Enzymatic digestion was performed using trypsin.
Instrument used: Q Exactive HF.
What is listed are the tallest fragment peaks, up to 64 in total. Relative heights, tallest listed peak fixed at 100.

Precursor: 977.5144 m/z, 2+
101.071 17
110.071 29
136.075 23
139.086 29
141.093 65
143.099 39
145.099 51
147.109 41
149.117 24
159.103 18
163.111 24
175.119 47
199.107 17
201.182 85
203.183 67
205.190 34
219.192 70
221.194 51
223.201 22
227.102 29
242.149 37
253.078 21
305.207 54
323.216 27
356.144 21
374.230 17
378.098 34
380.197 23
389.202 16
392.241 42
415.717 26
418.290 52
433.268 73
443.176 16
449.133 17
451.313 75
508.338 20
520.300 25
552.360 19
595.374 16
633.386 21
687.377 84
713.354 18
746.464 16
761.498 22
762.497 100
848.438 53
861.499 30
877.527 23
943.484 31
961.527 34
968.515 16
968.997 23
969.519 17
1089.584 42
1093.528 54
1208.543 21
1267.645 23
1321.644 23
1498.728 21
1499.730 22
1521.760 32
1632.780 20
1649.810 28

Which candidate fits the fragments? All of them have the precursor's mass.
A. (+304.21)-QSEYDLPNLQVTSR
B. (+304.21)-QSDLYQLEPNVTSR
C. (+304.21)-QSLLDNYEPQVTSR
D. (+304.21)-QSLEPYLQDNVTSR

The answer is (+304.21)-QSLLDNYEPQVTSR, option C.

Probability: 0.99
Fragment annotation:
101.07,immonium Q
136.08,immonium Y
175.12,y(1)
433.27,b(1)
520.30,b(2)
633.39,b(3)
687.38,y(6)
746.46,b(4)
861.50,b(5)
968.52,parent-H2O++
969.00,parent-NH3++
1093.53,y(9)
1208.54,y(10)
1267.65,b(8)
1321.64,y(11)
1521.76,y(13)